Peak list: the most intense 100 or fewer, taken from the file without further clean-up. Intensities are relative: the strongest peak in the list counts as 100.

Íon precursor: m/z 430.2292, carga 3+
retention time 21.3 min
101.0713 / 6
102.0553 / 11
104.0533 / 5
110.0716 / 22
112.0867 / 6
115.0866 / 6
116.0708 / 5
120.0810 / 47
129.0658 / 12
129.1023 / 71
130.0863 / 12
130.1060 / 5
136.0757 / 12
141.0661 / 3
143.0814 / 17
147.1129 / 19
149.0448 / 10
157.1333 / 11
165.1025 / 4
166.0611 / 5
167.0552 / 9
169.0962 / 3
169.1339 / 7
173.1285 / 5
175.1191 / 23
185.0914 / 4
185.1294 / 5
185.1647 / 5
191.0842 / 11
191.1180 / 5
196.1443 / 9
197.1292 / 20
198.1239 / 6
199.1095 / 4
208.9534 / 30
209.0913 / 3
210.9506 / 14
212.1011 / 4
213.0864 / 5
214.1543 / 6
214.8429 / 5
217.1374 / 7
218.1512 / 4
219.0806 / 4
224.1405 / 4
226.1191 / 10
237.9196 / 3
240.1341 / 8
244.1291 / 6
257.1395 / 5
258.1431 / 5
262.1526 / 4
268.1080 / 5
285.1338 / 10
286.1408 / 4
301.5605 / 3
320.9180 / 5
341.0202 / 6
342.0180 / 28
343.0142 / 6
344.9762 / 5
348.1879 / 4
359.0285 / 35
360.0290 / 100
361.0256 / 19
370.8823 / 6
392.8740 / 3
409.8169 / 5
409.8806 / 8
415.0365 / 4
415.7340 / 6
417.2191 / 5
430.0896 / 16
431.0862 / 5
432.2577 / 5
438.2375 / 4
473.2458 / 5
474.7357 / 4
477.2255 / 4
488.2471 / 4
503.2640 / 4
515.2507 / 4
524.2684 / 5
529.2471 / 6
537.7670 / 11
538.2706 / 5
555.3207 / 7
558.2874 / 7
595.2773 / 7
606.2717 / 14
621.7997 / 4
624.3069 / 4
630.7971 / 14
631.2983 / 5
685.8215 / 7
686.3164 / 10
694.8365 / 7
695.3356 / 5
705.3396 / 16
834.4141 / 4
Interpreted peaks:
- y1+ +K, 147.11
- y3+ +NS, 348.19
- y4+ +E, 477.23
- y5+ +E, 606.27
- y6+ +V, 705.34
- y7++ +K, 417.22
- y8++ +D, 474.74
- y9++ +V, 524.27
- y1-H2O+, 129.10
- y1-NH3+, 130.09
- b2-H2O+, 224.14
- b4-H2O+, 438.24
- a1+, 101.07
- a2+, 214.15
- immonium E, 102.06
- y1-H2O+ M+1, 130.11
Candidate peptides:
* QIVDKVEENSK: 90%
Modified residues: none | Intensity explained: 19% | From protein: Uncharacterized protein (DPMN_131205, A0A9D4H6J1) | Position in protein: 190-200

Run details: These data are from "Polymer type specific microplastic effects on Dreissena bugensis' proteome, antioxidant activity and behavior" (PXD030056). The material is from Dreissena rostriformis bugensis. Sample conditions: material: digestive gland. The protease used was trypsin. The instrument in this experiment was Q Exactive HF-X.